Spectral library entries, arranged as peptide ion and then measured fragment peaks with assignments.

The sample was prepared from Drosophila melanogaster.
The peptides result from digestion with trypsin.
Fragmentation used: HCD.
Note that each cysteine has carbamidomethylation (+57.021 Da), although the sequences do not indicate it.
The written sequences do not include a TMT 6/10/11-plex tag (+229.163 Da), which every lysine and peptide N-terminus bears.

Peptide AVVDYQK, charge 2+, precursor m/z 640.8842
110.072	41	?
120.081	18	?
136.076	67	Imm-Y
155.126	22	?
158.093	19	?
159.092	23	?
171.149	17	VV-CO internal
173.150	82	?
175.119	51	?
175.156	24	?
176.160	43	?
186.153	88	?
188.160	62	?
199.144	17	VV internal
222.157	17	?
229.167	23	?
230.170	999	cleaved tag
248.181	19	?
249.053	21	?
273.213	228	a1
292.129	27	YQ internal
301.208	566	b1
313.244	28	?
314.171	37	VVD internal
321.195	16	?
330.271	19	?
333.190	23	?
372.282	175	a2
376.276	299	y1
400.276	489	b2
454.772	42	?
471.350	42	a3
487.309	47	y2-NH3
499.345	203	b3
504.335	175	y2
513.280	21	?
516.372	24	?
542.388	38	?
588.332	25	?
614.372	712	b4
628.306	17	?
631.883	23	parent-H2O++
632.372	27	parent-NH3++
667.399	482	y3
749.442	59	a5
765.400	23	y4-NH3
777.436	137	b5
782.426	280	y4
794.464	36	?
877.502	46	a6
881.495	220	y5
891.479	19	?
905.496	117	b6
906.482	18	?
923.507	72	?
972.526	17	?
980.563	145	y6
1051.601	126	?
1105.618	26	?
1108.625	50	?
1122.640	147	?
1123.638	232	?
1125.648	195	?
1126.645	347	?
Estimated confidence: near certain, 99%

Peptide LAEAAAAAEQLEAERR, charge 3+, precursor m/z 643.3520
110.072	572	?
112.087	180	Imm-R-NH3
115.087	340	?
116.071	82	?
120.081	867	?
136.076	571	?
143.082	144	?
147.113	130	?
158.093	115	y1-NH3
159.092	98	?
166.114	417	y2++
173.093	120	?
175.119	842	y1
197.129	96	?
201.087	269	?
201.124	77	?
214.119	94	AAA internal
215.139	84	?
230.171	999	cleaved tag
231.098	227	?
248.180	109	?
266.154	120	y4++
272.124	127	AEA internal
315.260	183	a1
331.221	118	y2
343.209	120	?
343.255	261	b1
345.198	82	?
376.277	155	?
378.728	173	?
400.277	95	?
414.247	79	?
414.292	169	b2
458.282	148	?
513.361	172	?
514.275	122	y4-NH3
531.301	81	y4
543.335	345	b3
557.351	159	?
586.342	104	?
590.300	186	?
605.352	143	?
614.373	634	b4
626.447	82	?
676.387	153	?
685.410	746	b5
693.862	82	?
704.421	196	?
756.399	81	y6-NH3
756.448	508	b6
793.903	147	?
818.413	156	?
827.485	247	b7
850.449	80	?
867.435	81	?
884.461	104	y7-NH3
886.464	134	?
886.972	169	?
887.967	210	?
898.521	118	b8
1013.506	85	y8-NH3
1027.563	89	b9
1084.541	92	y9-NH3
1156.578	89	?
Estimated confidence: near certain, 99%

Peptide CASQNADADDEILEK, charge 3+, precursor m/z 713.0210
102.055	94	Imm-E
106.118	69	?
106.120	63	?
119.982	54	?
120.738	71	?
138.602	64	?
158.093	61	NA-CO internal
159.077	195	AS internal
160.746	61	?
176.160	59	?
181.061	86	?
185.056	201	?
186.088	87	NA internal
187.072	270	AD internal
188.160	102	?
199.181	61	?
203.067	86	DD-CO internal
211.647	90	?
211.655	372	?
211.662	99	?
211.669	158	?
211.674	185	?
211.678	128	?
211.684	57	?
212.103	59	?
216.098	54	SQ internal
226.082	112	?
230.170	999	cleaved tag
230.176	110	?
231.061	172	DD internal
243.134	63	EI internal
245.077	169	DE internal
271.659	58	?
302.098	215	DAD internal
362.206	189	a1
376.276	731	y1
378.171	56	?
390.201	650	b1
431.208	92	?
433.243	200	a2
454.155	54	?
461.238	538	b2
487.308	99	y2-H2O
505.318	844	y2
520.276	134	a3
530.259	210	b3-H2O
548.270	489	b3
565.296	228	?
600.391	61	y3-H2O
618.402	642	y3
648.335	198	a4
658.319	168	b4-H2O
676.329	536	b4
731.485	131	y4
745.350	61	?
773.345	70	b5-NH3
790.373	438	b5
833.414	90	a6
861.407	144	b6
960.410	81	?
976.437	179	b7
1865.833	55	?
2100.339	58	?
2172.322	66	?
Estimated confidence: near certain, 99%

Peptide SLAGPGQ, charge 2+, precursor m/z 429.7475
110.071	22	?
115.087	18	?
120.081	21	?
136.076	26	?
141.103	32	?
144.066	15	?
145.097	24	?
147.077	346	y1
147.113	29	?
155.082	189	GP internal
157.134	36	?
158.093	15	?
159.077	26	?
169.097	20	?
170.045	24	?
170.121	15	?
172.108	32	?
173.092	28	?
173.150	31	?
175.119	67	?
176.160	28	?
184.118	27	?
187.072	51	y2-NH3
189.087	24	?
195.076	20	?
197.128	20	?
199.071	24	?
201.124	17	?
204.098	126	y2
212.104	30	GPG internal
230.170	235	cleaved tag
245.182	16	?
248.181	114	?
255.174	36	?
283.140	20	y3-H2O
284.124	57	y3-NH3
289.207	56	a1
301.151	92	y3
317.202	297	b1
323.136	52	?
339.234	21	?
347.708	143	?
367.230	98	?
376.276	105	?
400.276	15	?
402.292	166	a2
410.272	19	?
412.277	31	b2-H2O
420.743	18	parent-H2O++
438.267	83	?
473.330	136	a3
477.324	22	?
501.325	506	b3
514.356	21	?
530.351	64	a4
534.346	29	?
540.337	17	b4-H2O
558.346	999	b4
642.394	15	?
643.397	18	?
655.400	16	b5
684.425	38	a6
712.420	60	b6
750.420	15	?
Estimated confidence: near certain, 98%

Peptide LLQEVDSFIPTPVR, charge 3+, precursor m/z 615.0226
110.071	69	?
112.087	34	Imm-R-NH3
120.081	999	Imm-F
136.076	154	?
155.082	51	?
158.093	68	y1-NH3
159.092	38	?
169.134	103	PV-CO internal
171.113	120	PT-CO internal
175.119	400	y1
181.098	57	PT-H2O internal
183.113	64	?
197.129	98	PV internal
199.108	100	PT internal
201.124	59	EV-CO internal
203.067	36	DS internal
207.113	51	?
214.155	40	?
215.103	55	VD internal
215.140	48	?
227.859	38	?
229.119	35	EV internal
230.171	340	cleaved tag
241.083	73	?
248.181	71	?
257.161	42	y2-NH3
284.125	36	?
285.175	41	y5++
292.703	39	?
311.208	56	?
315.260	80	a1
343.255	313	b1
346.125	45	?
354.214	265	y3-NH3
371.241	205	y3
400.217	83	?
456.340	315	b2
472.289	81	y4
482.274	40	?
490.371	204	?
502.329	51	?
516.263	93	?
525.316	88	?
551.330	98	y5-H2O
556.404	52	a3
569.342	858	y5
584.398	380	b3
587.337	97	?
668.418	72	?
682.426	108	y6
685.445	116	a4
713.441	561	b4
731.417	53	?
812.511	86	b5
916.526	41	y8
917.532	81	?
927.538	213	b6
986.575	36	a7
996.558	153	b7-H2O
1014.568	117	b7
1015.573	136	b7 M+1
1031.558	68	y9
1032.558	82	y9 M+1
1134.649	47	?
Estimated confidence: near certain, 99%